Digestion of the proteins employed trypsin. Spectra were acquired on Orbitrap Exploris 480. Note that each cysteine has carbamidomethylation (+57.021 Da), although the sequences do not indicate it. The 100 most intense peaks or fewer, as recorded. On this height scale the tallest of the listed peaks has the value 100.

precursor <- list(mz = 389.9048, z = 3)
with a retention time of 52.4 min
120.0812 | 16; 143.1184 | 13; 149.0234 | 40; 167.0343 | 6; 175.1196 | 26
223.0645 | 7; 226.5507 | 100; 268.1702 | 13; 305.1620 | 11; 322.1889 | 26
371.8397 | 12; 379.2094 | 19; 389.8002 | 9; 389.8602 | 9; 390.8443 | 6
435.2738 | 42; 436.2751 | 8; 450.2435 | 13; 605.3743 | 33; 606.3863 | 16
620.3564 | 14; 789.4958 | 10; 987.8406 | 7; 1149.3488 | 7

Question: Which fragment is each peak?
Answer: y1 (175.1196), y2 (322.1889), y3 (435.2738), y5 (605.3743), y7 (789.4958), b3 (379.2094), b4 (450.2435), b6 (620.3564), y2-17 (305.1620), F immonium (120.0812), y3 M+1 (436.2751)

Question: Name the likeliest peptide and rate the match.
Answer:
  LQHAIGILFR [0.99]

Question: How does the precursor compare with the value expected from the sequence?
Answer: The expected m/z is 389.9047, making the error +0.1 ppm.

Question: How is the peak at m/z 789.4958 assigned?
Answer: The ion y7 accounts for m/z 789.4958: the last 7 residues (AIGILFR), charge 1+.